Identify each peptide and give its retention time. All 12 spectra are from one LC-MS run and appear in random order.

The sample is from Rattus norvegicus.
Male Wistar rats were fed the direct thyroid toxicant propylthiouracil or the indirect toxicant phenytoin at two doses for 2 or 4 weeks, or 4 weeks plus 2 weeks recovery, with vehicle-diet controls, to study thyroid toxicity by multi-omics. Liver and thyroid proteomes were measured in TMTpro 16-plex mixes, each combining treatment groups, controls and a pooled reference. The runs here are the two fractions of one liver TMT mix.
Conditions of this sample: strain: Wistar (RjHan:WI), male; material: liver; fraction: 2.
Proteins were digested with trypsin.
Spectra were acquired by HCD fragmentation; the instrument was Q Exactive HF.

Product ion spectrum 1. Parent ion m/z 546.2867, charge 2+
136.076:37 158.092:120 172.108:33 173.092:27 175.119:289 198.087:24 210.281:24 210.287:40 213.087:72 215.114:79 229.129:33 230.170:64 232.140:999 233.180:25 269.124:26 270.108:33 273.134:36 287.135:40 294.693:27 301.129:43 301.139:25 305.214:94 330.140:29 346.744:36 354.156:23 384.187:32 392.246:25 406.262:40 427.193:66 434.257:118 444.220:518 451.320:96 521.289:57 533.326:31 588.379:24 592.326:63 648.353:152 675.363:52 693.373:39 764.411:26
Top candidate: [+304.2071]-EVDPDGR (near certain)
Peak assignments:
y2: 232.140
y4: 444.220
y1: 175.119
b3: 648.353
y1-NH3: 158.092
b1: 434.257
cleaved tag: 305.214
y2-NH3: 215.114
internal-DP: 213.087
y4-NH3: 427.193
a1: 406.262
internal-PDG: 270.108
b2: 533.326
y3-NH3: 330.140
RT (min): 29.9

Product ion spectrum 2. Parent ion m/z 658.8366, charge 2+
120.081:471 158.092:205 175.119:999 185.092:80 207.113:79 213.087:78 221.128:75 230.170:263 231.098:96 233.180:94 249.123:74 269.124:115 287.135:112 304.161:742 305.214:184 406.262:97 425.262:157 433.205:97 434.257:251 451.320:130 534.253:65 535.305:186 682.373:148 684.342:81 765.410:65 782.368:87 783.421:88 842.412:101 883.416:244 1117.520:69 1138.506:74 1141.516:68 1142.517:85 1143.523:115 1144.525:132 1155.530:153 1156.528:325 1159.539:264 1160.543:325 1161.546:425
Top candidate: [+304.2071]-ETFTTEER (near certain)
Peak assignments:
y1: 175.119
y2: 304.161
Imm-F: 120.081
b1: 434.257
y7: 883.416
y1-NH3: 158.092
b2: 535.305
cleaved tag: 305.214
b3: 682.373
y2-NH3: 287.135
a1: 406.262
y3: 433.205
internal-TE: 231.098
b4: 783.421
y6: 782.368
internal-TE-H2O: 213.087
internal-TF-CO: 221.128
internal-TF: 249.123
y4: 534.253
b4-H2O: 765.410
RT (min): 40.2

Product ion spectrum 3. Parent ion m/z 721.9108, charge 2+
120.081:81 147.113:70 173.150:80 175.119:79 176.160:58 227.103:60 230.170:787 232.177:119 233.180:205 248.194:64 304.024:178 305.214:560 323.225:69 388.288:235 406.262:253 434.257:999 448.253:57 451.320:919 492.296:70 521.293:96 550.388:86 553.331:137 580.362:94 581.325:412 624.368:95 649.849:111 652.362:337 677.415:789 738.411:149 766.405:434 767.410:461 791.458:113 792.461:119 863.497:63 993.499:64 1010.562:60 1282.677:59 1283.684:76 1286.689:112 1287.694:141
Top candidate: [+304.2071]-EFANPEK[+304.2071] (near certain)
Peak assignments:
b1: 434.257
y1: 451.320
y3: 677.415
cleaved tag: 305.214
b4: 766.405
b2: 581.325
b3: 652.362
a1: 406.262
a4: 738.411
a2: 553.331
y4: 791.458
a3: 624.368
y2: 580.362
Imm-F: 120.081
internal-PE: 227.103
RT (min): 52.0

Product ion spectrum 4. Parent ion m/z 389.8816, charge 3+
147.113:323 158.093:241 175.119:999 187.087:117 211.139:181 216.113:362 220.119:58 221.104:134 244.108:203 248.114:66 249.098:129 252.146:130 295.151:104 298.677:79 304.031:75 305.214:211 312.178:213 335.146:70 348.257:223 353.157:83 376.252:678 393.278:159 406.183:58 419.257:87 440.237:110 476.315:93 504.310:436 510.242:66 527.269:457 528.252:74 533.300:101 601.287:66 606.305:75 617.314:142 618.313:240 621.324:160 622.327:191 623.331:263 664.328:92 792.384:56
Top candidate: [+304.2071]-AQHSQHR (near certain)
Peak assignments:
y1: 175.119
b1: 376.252
y4: 527.269
b2: 504.310
y1-NH3: 158.093
a1: 348.257
y2: 312.178
cleaved tag: 305.214
y3: 440.237
y2-NH3: 295.151
a2: 476.315
y5: 664.328
internal-QHS: 353.157
internal-QHS-H2O: 335.146
y4-NH3: 510.242
y6: 792.384
RT (min): 10.5

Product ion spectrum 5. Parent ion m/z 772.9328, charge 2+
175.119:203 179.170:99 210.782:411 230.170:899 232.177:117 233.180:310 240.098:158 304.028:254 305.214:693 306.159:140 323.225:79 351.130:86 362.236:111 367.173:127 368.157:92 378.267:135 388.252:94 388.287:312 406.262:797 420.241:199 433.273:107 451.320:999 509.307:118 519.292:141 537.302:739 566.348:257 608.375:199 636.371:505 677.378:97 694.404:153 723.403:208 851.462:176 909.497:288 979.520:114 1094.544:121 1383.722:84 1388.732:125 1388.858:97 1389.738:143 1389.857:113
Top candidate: [+304.2071]-TMVSQQDK[+304.2071] (near certain)
Peak assignments:
y1: 451.320
b1: 406.262
b2: 537.302
cleaved tag: 305.214
b3: 636.371
y5: 909.497
y2: 566.348
b4: 723.403
a3: 608.375
b5: 851.462
y3: 694.404
b2-H2O: 519.292
a1: 378.267
b7: 1094.544
a2: 509.307
b6: 979.520
y3-NH3: 677.378
RT (min): 43.2

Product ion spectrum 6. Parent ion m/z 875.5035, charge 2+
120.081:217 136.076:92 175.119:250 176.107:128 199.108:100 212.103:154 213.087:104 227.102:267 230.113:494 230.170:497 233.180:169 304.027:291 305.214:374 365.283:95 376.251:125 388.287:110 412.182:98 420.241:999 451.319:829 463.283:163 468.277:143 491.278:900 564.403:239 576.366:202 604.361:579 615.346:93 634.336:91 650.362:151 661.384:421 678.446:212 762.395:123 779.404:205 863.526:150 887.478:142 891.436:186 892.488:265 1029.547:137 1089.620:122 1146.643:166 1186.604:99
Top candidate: [+304.2071]-DALGPEGQNIK[+304.2071] (near certain)
Peak assignments:
b1: 420.241
b2: 491.278
y1: 451.319
b3: 604.361
b4: 661.384
cleaved tag: 305.214
internal-PE: 227.102
y2: 564.403
y3: 678.446
a3: 576.366
y8: 1146.643
a2: 463.283
y5: 863.526
b6: 887.478
y7: 1089.620
internal-PE-CO: 199.108
b9: 1186.604
internal-PEGQ: 412.182
RT (min): 58.6

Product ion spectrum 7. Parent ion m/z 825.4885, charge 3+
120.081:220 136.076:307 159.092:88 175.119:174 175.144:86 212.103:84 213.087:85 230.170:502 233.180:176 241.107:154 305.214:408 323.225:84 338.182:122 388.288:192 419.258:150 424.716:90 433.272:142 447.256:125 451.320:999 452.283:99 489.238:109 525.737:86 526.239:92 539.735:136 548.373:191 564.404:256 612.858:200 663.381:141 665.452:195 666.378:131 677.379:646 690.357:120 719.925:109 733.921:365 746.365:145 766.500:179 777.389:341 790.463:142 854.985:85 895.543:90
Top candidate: [+304.2071]-QK[+304.2071]TEEELLETTLK[+304.2071] (near certain)
Peak assignments:
y1: 451.320
b6++: 677.379
cleaved tag: 305.214
b7++: 733.921
y2: 564.404
b5++: 612.858
y3: 665.452
y4: 766.500
b1: 433.272
b8++: 790.463
y5: 895.543
b9++: 854.985
RT (min): 80.5

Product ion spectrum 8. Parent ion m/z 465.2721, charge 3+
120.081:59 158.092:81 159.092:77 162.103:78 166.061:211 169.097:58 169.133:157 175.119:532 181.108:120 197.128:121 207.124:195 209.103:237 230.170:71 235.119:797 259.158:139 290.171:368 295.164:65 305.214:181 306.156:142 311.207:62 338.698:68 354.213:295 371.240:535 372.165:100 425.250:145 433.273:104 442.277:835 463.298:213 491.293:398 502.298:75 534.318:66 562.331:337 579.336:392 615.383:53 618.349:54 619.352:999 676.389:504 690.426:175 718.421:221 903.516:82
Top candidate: [+304.2071]-WAGVPHAPVR (near certain)
Peak assignments:
b3: 619.352
y4: 442.277
internal-PH: 235.119
y3: 371.240
y1: 175.119
y6: 676.389
b1: 491.293
y5: 579.336
y5++: 290.171
b2: 562.331
y3-NH3: 354.213
internal-HA: 209.103
b4: 718.421
a1: 463.298
internal-PH-CO: 207.124
cleaved tag: 305.214
a4: 690.426
internal-VP-CO: 169.133
y4-NH3: 425.250
internal-PHA: 306.156
y7+++: 259.158
internal-VP: 197.128
internal-HA-CO: 181.108
y9: 903.516
y1-NH3: 158.092
Imm-W: 159.092
y6++: 338.698
internal-AP: 169.097
RT (min): 51.7

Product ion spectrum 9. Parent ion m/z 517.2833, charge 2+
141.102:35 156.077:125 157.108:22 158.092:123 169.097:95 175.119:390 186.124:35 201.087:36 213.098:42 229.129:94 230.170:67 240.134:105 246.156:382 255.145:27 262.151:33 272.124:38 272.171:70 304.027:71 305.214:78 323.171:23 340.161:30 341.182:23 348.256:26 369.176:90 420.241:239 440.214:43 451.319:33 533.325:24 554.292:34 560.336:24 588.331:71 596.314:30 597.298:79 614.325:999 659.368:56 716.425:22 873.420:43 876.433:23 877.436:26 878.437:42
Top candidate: [+304.2071]-DPAAEAR (near certain)
Peak assignments:
y6: 614.325
y1: 175.119
y2: 246.156
b1: 420.241
y1-NH3: 158.092
internal-PAA: 240.134
internal-PA: 169.097
y2-NH3: 229.129
internal-PAAE: 369.176
y6-NH3: 597.298
cleaved tag: 305.214
b3: 588.331
b4: 659.368
internal-PAAEA: 440.214
internal-AAE: 272.124
internal-AE: 201.087
internal-PA-CO: 141.102
y6-H2O: 596.314
a3: 560.336
y1-H2O: 157.108
RT (min): 25.5

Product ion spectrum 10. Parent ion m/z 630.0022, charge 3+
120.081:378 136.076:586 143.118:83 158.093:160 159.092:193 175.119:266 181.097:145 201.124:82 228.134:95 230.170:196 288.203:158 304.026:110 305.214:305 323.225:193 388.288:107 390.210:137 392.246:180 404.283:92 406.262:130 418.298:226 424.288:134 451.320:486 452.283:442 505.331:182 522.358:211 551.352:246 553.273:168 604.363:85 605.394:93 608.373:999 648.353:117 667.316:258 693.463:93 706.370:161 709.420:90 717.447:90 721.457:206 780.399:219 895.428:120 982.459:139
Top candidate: [+304.2071]-FVGINASDINYSAGR (near certain)
Peak assignments:
b3: 608.373
Imm-Y: 136.076
b1: 452.283
Imm-F: 120.081
cleaved tag: 305.214
y1: 175.119
y6: 667.316
b2: 551.352
y7: 780.399
b4: 721.457
y5: 553.273
y1-NH3: 158.093
y9: 982.459
y4: 390.210
a1: 424.288
y8: 895.428
internal-IN: 228.134
a4: 693.463
RT (min): 80.4

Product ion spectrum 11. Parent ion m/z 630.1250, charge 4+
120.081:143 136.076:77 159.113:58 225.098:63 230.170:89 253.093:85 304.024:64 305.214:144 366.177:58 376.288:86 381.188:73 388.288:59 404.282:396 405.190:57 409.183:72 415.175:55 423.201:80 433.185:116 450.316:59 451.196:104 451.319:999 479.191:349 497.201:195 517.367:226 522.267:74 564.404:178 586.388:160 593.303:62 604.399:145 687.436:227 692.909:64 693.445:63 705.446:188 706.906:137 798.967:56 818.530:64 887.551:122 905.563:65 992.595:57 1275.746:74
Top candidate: [+304.2071]-VISTLSVGVDHLALDEIK[+304.2071] (near certain)
Peak assignments:
y1: 451.319
b1: 404.282
b4-H2O: 687.436
b2: 517.367
b4: 705.446
y2: 564.404
b3-H2O: 586.388
b3: 604.399
cleaved tag: 305.214
b11++: 706.906
b6-H2O: 887.551
a1: 376.288
internal-DH: 253.093
b10: 1275.746
internal-GVDH: 409.183
b6: 905.563
b5: 818.530
y3: 693.445
internal-DH-CO: 225.098
internal-DHL: 366.177
y6: 992.595
b13++: 798.967
RT (min): 105.6

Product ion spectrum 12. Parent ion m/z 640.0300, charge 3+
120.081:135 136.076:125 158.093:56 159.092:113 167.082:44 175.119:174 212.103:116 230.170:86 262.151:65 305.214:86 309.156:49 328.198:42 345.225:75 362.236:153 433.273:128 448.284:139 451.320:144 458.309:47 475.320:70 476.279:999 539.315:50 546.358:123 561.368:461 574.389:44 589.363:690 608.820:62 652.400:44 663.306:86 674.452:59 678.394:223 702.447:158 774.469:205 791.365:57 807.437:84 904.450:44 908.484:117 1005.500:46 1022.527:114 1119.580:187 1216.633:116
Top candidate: [+304.2071]-GNILPPNTEGYIGIR (near certain)
Peak assignments:
b2: 476.279
b3: 589.363
a3: 561.368
y6: 678.394
y10: 1119.580
y1: 175.119
b4: 702.447
b1: 362.236
a2: 448.284
Imm-Y: 136.076
y8: 908.484
internal-PN: 212.103
y11: 1216.633
y9: 1022.527
cleaved tag: 305.214
y7: 807.437
y3: 345.225
y11++: 608.820
a4: 674.452
y1-NH3: 158.093
internal-PPN: 309.156
y4: 458.309
y9-NH3: 1005.500
y3-NH3: 328.198
Probable second peptide in the scan: [+304.2071]-QLLDLELQSQGESR (3+, m/z 640.68): y2 262.151, b2 546.358, y6 663.306, b4 774.469, y7 791.365, y8 904.450
RT (min): 82.8